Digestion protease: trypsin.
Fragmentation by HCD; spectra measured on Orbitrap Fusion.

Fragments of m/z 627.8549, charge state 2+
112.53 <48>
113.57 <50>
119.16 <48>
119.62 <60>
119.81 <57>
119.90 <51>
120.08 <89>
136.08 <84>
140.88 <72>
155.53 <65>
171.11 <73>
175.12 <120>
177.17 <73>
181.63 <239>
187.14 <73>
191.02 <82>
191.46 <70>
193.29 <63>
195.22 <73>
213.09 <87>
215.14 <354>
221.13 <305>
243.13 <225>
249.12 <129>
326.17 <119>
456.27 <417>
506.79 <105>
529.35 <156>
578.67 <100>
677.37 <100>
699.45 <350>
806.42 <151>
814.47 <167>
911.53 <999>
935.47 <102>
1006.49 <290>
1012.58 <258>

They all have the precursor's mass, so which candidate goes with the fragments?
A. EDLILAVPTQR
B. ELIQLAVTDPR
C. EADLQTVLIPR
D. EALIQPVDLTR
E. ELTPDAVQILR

Answer: E

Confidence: 99%
Peak assignments: 171.11 [int(AV)] | 175.12 [y1] | 213.09 [int(PD)] | 215.14 [a2] | 243.13 [b2] | 326.17 [b3-H2O] | 456.27 [y8^2] | 506.79 [y9^2] | 529.35 [y4] | 699.45 [y6] | 814.47 [y7] | 911.53 [y8] | 1012.58 [y9]